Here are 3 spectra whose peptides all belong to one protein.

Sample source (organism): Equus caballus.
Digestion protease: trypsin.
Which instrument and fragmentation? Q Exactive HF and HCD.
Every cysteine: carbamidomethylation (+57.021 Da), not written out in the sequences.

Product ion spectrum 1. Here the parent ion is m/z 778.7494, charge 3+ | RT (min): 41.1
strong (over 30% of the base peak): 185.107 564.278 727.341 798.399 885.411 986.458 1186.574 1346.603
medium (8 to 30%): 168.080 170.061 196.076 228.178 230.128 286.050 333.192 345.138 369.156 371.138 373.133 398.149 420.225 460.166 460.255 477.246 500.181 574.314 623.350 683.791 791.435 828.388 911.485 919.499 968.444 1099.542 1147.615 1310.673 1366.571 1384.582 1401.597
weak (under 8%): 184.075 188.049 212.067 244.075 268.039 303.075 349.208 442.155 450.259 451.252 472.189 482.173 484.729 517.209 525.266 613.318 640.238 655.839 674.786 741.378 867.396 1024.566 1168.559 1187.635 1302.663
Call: TLLHGTPAQIDYILGQYTTTK [0.99]
Assigned peaks:
m/z 349.208: y3
m/z 450.259: y4
m/z 613.318: y5
m/z 741.378: y6
m/z 798.399: y7
m/z 911.485: y8
m/z 1024.566: y9
m/z 1187.635: y10
m/z 1302.663: y11
m/z 623.350: b6
m/z 791.435: b8
m/z 919.499: b9
m/z 460.255: b9^2
m/z 1147.615: b11
m/z 574.314: b11^2
m/z 1310.673: b12
m/z 655.839: b12^2
m/z 451.252: b9-18^2

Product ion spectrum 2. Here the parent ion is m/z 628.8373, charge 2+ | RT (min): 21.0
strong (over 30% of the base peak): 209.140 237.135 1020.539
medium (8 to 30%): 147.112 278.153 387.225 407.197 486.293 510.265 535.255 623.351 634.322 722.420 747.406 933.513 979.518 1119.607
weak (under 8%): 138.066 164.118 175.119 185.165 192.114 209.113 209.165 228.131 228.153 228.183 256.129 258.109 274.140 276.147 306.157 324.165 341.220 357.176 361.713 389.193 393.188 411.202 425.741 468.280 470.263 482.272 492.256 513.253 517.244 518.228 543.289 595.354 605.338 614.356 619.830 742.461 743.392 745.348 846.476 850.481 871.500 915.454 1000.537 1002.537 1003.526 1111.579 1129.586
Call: HVSSVIVQEMK [0.99]
Assigned peaks:
m/z 147.112: y1
m/z 278.153: y2
m/z 407.197: y3
m/z 535.255: y4
m/z 634.322: y5
m/z 747.406: y6
m/z 846.476: y7
m/z 933.513: y8
m/z 1020.539: y9
m/z 1119.607: y10
m/z 237.135: b2
m/z 324.165: b3
m/z 411.202: b4
m/z 510.265: b5
m/z 623.351: b6
m/z 722.420: b7
m/z 361.713: b7^2
m/z 850.481: b8
m/z 425.741: b8^2
m/z 979.518: b9
m/z 517.244: y4-18
m/z 518.228: y4-17
m/z 1002.537: y9-18
m/z 306.157: b3-18
m/z 393.188: b4-18
m/z 492.256: b5-18
m/z 605.338: b6-18
m/z 209.140: a2
m/z 482.272: a5
m/z 595.354: a6
m/z 619.830: precursor-18^2
m/z 256.129: internal-VSS-18
m/z 258.109: internal-QE
m/z 274.140: internal-VSS
m/z 341.220: internal-IVQ
m/z 357.176: internal-VQE
m/z 387.225: internal-SSVI
m/z 470.263: internal-IVQE

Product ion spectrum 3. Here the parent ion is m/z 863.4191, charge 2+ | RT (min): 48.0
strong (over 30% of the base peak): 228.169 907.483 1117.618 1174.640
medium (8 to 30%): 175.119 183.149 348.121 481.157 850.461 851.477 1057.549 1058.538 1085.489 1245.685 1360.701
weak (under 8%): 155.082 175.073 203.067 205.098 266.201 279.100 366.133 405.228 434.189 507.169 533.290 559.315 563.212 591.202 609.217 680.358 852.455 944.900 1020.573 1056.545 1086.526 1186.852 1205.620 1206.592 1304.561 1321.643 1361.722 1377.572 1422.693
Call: DSYDAGPIGGLFQMVR [0.99]
Assigned peaks:
m/z 175.119: y1
m/z 405.228: y3
m/z 533.290: y4
m/z 680.358: y5
m/z 850.461: y7
m/z 907.483: y8
m/z 1020.573: y9
m/z 1117.618: y10
m/z 559.315: y10^2
m/z 1174.640: y11
m/z 1245.685: y12
m/z 1360.701: y13
m/z 203.067: b2
m/z 366.133: b3
m/z 481.157: b4
m/z 609.217: b6
m/z 348.121: b3-18
m/z 591.202: b6-18
m/z 175.073: a2
m/z 155.082: internal-GP
m/z 279.100: internal-YD

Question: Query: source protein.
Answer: Prominin 1 (PROM1, A0A9L0TQC0).

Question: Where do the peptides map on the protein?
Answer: DSYDAGPIGGLFQMVR (45-60), TLLHGTPAQIDYILGQYTTTK (194-214), HVSSVIVQEMK (728-738).

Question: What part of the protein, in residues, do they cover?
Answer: covered=48; length=837 residues; coverage=6%